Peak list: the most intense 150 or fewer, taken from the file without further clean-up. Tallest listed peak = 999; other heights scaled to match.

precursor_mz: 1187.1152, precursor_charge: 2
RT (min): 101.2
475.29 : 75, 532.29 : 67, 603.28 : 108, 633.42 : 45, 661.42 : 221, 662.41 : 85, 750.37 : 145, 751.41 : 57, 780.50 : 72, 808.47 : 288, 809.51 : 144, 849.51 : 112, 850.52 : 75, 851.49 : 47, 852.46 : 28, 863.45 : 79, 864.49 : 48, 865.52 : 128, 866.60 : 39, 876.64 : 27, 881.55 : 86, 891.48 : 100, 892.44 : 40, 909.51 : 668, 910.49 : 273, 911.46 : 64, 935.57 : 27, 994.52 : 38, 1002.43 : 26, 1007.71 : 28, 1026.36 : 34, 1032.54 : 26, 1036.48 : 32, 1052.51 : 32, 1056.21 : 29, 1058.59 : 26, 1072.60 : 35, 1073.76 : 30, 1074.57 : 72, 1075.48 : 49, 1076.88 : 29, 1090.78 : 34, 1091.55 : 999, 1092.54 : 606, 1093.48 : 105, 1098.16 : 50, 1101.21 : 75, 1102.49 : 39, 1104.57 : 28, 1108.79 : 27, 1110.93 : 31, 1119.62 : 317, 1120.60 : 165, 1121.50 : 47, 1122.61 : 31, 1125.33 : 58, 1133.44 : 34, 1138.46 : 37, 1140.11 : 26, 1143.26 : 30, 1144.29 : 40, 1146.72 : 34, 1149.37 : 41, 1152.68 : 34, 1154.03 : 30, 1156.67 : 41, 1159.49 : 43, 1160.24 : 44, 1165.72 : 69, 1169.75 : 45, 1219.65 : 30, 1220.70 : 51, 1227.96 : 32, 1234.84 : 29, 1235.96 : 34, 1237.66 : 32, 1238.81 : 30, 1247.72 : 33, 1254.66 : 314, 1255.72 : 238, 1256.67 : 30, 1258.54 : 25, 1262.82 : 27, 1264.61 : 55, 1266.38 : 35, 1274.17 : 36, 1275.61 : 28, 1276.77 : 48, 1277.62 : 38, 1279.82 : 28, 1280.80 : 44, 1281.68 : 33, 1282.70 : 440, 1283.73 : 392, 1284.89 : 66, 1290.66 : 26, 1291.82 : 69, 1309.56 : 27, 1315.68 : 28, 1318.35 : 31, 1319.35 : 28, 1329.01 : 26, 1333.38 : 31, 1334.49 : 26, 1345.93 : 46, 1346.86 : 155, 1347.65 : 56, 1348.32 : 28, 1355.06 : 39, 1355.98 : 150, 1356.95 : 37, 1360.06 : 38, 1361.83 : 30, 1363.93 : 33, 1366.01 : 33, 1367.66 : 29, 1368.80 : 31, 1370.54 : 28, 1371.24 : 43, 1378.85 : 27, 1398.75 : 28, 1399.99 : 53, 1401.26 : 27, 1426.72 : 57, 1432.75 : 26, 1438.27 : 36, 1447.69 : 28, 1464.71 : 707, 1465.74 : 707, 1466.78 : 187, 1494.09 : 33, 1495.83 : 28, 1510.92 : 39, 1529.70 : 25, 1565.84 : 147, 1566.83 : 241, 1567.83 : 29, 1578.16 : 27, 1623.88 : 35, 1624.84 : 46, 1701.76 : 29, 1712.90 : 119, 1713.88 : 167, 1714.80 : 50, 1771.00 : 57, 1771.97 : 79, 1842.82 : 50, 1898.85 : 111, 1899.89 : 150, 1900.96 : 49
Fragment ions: 475.29 (b2), 532.29 (b3), 603.28 (y6), 633.42 (a4), 661.42 (b4), 662.41 (b4 13C), 750.37 (y7), 751.41 (y7 13C), 780.50 (a5), 808.47 (b5), 809.51 (b5 13C), 863.45 (y8), 864.49 (y8 13C), 881.55 (a6), 891.48 (b6-H2O), 892.44 (b6-H2O 13C), 909.51 (b6), 910.49 (b6 13C), 994.52 (y9), 1074.57 (y10-NH3), 1075.48 (y10-NH3 13C), 1091.55 (y10), 1092.54 (y10 13C), 1119.62 (b8), 1120.60 (b8 13C), 1254.66 (y11), 1255.72 (y11 13C), 1264.61 (b9-H2O), 1282.70 (b9), 1283.73 (b9 13C), 1361.83 (b10-H2O), 1367.66 (y12), 1368.80 (y12 13C), 1447.69 (y13-NH3), 1464.71 (y13), 1465.74 (y13 13C), 1565.84 (y14), 1623.88 (b12), 1712.90 (y15), 1771.00 (b13), 1898.85 (y17), 1899.89 (y17 13C)
Candidate peptides:
1. [TMTpro]-GLGEFTPLYPMLFGGGQER 99%
Mods: a TMTpro tag on the N-terminus
Molecular formula: C103[13C]7H166N24[15N]2O30S
Monoisotopic mass: 2372.2159 Da
Precursor mass error: -0.0 ppm
Cleavages seen: 12 of 18
Source protein: Selenocysteine lyase (SCLY, Q96I15)
Position in protein: 272-290
Taxon: Homo sapiens
Measured neutral mass: 2372.216 Da

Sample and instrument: The sample analysed here came from Homo sapiens. Sample conditions: material: retina (macular punch inferior to fovea); mixed in multiplex: post-mortem interval 12 h and 18 h, 7 donors; fraction: high pH fraction 33% acetonitrile. Enzyme: trypsin. Instrument = Orbitrap Eclipse; fragmentation = CID. Fragment tolerance: 0.5 m/z.